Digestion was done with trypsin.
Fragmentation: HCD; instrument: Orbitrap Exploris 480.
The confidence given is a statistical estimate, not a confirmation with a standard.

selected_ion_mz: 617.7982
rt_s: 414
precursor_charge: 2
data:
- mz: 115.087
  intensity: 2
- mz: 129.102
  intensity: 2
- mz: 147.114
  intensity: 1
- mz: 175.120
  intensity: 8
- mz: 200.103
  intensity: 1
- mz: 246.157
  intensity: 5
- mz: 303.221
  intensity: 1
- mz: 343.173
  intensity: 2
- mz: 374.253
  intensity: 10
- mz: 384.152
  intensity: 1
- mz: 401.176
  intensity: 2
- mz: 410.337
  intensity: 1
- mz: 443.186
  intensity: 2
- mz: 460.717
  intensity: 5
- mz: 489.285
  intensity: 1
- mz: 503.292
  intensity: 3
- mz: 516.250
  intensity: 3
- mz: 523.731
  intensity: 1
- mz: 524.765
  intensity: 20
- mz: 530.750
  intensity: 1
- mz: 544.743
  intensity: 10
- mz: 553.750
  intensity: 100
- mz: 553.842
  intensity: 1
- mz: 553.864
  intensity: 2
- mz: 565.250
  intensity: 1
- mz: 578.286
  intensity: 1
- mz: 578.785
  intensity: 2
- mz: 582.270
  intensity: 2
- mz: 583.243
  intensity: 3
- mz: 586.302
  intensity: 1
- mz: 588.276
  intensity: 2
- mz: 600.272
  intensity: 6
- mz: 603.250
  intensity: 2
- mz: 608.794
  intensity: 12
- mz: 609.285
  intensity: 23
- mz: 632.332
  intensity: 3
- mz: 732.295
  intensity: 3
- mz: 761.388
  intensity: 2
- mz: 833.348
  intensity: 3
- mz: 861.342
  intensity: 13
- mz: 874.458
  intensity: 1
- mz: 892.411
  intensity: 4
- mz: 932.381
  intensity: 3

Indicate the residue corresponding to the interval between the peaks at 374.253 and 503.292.
They sit 129.039 apart, and that matches glutamate (E) (residue mass 129.043).

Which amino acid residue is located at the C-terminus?
Lysine (K).

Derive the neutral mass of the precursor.
1233.582 Da, the result of (m/z minus 1.00728) times 2.

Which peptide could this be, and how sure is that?
ADRMEEEARK, secure, 99%

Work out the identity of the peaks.
129.102 (y1-H2O) | 147.114 (y1) | 343.173 (b3) | 374.253 (y3) | 503.292 (y4) | 516.250 (y8-NH3++) | 524.765 (y8++) | 544.743 (b9++) | 582.270 (y9++) | 603.250 (b5) | 608.794 (parent-H2O++) | 609.285 (parent-NH3++) | 632.332 (y5) | 732.295 (b6) | 761.388 (y6) | 833.348 (a7) | 861.342 (b7) | 892.411 (y7) | 932.381 (b8)

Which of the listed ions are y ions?
y1, y3, y4, y5, y6, y7, y8 and y9.

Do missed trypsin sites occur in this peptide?
Missed cleavages: 2; C-terminal to R3 and R9.

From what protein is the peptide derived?
Global transcriptional regulator CodY (codY, A0A1M6EYE4, Desulfofundulus thermosubterraneus), residues 161 to 170.